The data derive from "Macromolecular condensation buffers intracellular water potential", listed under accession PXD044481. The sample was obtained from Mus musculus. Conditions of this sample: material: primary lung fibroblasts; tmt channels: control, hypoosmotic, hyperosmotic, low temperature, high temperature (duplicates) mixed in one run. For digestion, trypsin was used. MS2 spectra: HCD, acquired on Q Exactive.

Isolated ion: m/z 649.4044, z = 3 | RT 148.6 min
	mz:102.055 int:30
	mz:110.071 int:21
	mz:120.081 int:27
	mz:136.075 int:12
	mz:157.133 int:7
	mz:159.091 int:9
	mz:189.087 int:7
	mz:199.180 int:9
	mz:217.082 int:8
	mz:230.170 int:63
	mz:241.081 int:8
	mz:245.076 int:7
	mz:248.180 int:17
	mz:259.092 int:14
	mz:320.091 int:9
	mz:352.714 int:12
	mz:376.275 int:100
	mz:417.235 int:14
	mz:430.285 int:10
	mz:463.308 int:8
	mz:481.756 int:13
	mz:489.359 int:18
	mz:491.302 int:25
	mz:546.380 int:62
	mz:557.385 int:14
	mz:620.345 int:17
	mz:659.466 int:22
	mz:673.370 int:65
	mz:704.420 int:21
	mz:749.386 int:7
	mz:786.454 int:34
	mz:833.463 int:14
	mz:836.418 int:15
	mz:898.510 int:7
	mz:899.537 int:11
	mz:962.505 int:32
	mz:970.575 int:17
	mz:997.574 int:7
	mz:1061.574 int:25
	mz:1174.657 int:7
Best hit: [+229.1629]-LTLM[+15.9949]EEVLLLGLK[+229.1629] (prob. 99%)
Modified residues: a TMT 6/10/11-plex tag on the N-terminus, oxidation on M4 and a TMT 6/10/11-plex tag on K13 | Molecular formula: C84[13C]8H162N16[15N]2O24S | Calculated monoisotopic mass: 1945.1939 Da | Mass error: -1.3 ppm | Intensity explained: 51% | Cleavages seen: 10 of 12
Fragment matches: {"y1 +K[+229.1629]": 376.275, "y2 +L": 489.359, "y3 +G": 546.380, "y4 +L": 659.466, "b3 +[+229.1629]-LTL": 557.385, "b4 +M[+15.9949]": 704.420, "b5 +E": 833.463, "b6 +E": 962.505, "b7 +V": 1061.574, "b8 +L": 1174.657, "b6-CH4SO": 898.510, "b7-CH4SO": 997.574, "imm(E)": 102.055, "tag ion": 230.170}